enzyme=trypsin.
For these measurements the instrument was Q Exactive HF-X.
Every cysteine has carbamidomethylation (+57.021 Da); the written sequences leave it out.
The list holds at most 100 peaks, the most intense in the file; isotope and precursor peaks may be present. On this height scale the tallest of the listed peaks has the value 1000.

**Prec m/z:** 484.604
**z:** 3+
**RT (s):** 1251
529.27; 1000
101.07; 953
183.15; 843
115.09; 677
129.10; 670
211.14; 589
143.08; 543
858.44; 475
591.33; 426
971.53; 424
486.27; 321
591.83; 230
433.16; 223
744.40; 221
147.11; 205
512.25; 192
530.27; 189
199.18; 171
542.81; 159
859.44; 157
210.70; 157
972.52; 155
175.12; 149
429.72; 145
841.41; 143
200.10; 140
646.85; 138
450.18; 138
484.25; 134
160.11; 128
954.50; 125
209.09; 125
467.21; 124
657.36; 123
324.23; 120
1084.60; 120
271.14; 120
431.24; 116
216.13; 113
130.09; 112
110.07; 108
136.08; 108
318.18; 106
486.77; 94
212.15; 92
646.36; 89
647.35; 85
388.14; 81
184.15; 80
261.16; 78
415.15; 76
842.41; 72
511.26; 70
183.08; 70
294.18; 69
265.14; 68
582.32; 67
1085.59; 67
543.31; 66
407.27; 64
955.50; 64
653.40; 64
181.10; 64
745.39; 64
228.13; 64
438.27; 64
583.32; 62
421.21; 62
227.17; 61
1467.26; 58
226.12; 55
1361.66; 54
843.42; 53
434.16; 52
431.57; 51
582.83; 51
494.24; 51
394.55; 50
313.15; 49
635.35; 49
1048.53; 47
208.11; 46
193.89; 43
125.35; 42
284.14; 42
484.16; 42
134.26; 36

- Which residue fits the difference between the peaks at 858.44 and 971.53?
  With a residue mass of 113.08, leucine or isoleucine (L/I) matches the gap of 113.09.

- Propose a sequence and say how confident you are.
  1) AAQPLLNSKPNGNK | very strong

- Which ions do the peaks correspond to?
  529.27	y5+
101.07	imm. Q
183.15	internal PL-CO
115.09	a2+
129.10	y1-H2O+
211.14	internal PL
143.08	b2+
858.44	y8+
591.33	y11++
971.53	y9+
486.27	y9++
744.40	y7+
147.11	y1+
512.25	y5-NH3+
530.27	y5+ M+1
199.18	internal LL-CO
542.81	y10++
859.44	y8+ M+1
972.52	y9+ M+1
429.72	y8++
841.41	y8-NH3+
200.10	internal AQ
646.85	y12-NH3++
954.50	y9-NH3+
657.36	y6+
324.23	internal PLL
1084.60	y10+
271.14	b3+
216.13	internal SK
130.09	y1-NH3+
318.18	y3+
486.77	y9++ M+1
212.15	internal PL M+1
646.36	y12-H2O++
647.35	y12-NH3++ M+1
184.15	internal PL-CO M+1
261.16	y2+
842.41	y8-NH3+ M+1
265.14	y5++
543.31	y10++ M+1
955.50	y9-NH3+ M+1
653.40	internal PLLNSK
228.13	internal LN
438.27	internal PLLN
421.21	y8-NH3++
227.17	internal LL
226.12	internal QP
582.83	y11-NH3++

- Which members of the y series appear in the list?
  y1, y2, y3, y5, y6, y7, y8, y9, y10 and y11.